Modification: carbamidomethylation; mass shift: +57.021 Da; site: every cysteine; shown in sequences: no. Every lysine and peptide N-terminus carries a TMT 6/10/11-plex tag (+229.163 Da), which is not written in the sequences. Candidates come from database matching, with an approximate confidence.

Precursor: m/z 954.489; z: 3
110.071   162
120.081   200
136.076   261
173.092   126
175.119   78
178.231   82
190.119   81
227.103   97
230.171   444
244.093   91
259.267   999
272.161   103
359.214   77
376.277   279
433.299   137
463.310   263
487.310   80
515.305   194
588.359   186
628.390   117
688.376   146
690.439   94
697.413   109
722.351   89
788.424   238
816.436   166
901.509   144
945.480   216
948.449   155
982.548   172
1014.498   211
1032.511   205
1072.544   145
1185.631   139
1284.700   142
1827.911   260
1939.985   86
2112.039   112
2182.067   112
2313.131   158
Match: ELSEQESYQLTDQVYENISK (prob. 0.90)
Mods: only the fixed ones; Calculated mass: 2860.4384 Da; From protein: RsbT co-antagonist protein RsbRA (rsbRA, P42409); Location: 28-47; Protein's organism: Bacillus subtilis; Precursor neutral mass: 2860.445 Da; Residues the ladder does not order: L2-E4, Y8-V14, Y15-E16, N17-I18
Annotated peaks:
376.277 → y1
463.310 → y2
690.439 → y4
982.548 → y6
359.214 → b1
688.376 → b4
816.436 → b5
945.480 → b6
1032.511 → b7
1014.498 → b7-H2O
136.076 → imm(Y)
230.171 → whole tag

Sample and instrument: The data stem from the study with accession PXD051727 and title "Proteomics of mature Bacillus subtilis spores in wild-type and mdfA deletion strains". The sample material stems from Bacillus subtilis PY79. Experimental condition: strain: PY79; material: mature spores; extract: high pH reversed-phase peptide fraction; fraction: 2. The proteins were cleaved with trypsin. Source instrument: Orbitrap Fusion.